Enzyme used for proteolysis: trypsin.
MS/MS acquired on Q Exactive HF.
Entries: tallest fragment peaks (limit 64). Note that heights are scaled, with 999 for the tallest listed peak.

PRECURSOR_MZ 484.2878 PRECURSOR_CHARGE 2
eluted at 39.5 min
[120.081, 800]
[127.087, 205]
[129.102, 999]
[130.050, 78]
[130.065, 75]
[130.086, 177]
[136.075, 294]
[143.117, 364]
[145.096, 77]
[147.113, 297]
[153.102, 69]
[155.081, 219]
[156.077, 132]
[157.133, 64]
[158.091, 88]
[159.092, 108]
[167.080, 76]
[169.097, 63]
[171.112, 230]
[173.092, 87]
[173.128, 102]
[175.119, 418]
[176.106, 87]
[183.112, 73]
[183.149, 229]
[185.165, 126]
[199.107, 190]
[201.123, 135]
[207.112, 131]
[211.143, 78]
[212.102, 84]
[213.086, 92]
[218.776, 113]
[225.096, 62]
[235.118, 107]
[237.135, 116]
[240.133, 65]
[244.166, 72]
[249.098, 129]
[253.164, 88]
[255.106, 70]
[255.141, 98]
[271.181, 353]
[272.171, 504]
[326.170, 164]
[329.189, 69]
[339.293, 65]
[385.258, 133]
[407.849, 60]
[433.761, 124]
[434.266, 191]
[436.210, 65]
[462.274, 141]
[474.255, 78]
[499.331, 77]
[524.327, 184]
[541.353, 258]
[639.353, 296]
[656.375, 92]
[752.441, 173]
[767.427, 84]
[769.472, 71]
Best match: TPLDLRPR (99%)
PTMs: none | Theoretical neutral mass: 966.5611 Da | Cleavages seen: 6 of 7 | Termini: one end was not made by the enzyme | Order taken from the database: L5-R6
Fragment assignments: [(272.171, "y2"), (175.119, "y1"), (271.181, "y4²⁺"), (639.353, "y5-NH3"), (541.353, "y4"), (171.112, "a2"), (199.107, "b2"), (524.327, "y4-NH3"), (752.441, "y6-NH3"), (326.170, "PLD internal"), (433.761, "y7²⁺"), (255.141, "y2-NH3"), (656.375, "y5"), (158.091, "y1-NH3"), (769.472, "y6")]